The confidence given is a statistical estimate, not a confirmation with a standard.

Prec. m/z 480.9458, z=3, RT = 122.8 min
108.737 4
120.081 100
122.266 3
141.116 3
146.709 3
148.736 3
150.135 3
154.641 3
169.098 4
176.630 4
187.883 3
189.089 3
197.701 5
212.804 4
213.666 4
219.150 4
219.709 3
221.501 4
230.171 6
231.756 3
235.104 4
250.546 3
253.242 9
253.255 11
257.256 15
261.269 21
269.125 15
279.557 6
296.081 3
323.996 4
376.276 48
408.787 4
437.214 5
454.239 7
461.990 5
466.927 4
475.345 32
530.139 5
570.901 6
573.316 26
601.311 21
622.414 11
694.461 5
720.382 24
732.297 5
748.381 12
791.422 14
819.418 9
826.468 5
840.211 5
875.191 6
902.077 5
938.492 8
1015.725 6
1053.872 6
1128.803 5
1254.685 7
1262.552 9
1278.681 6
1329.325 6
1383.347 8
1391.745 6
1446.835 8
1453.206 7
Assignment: ERPAFFAFVK[TMT6plex] (very high, 99%)
Molecular formula: C68[13C]4H106N15[15N]O15
Share of listed intensity explained: 55%
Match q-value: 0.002
Identified fragments: [(376.276, "y1 +K[TMT6plex]"), (475.345, "y2 +V"), (622.414, "y3 +F"), (454.239, "b4"), (601.311, "b5 +F"), (748.381, "b6 +F"), (819.418, "b7 +A"), (269.125, "b2-NH3"), (437.214, "b4-NH3"), (573.316, "a5"), (720.382, "a6"), (791.422, "a7"), (169.098, "int(PA)"), (120.081, "F immonium"), (230.171, "tag ion")]

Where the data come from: The material is from Mytilus galloprovincialis. Proteins were proteolysed with trypsin. The measurements were made on LTQ Orbitrap Elite.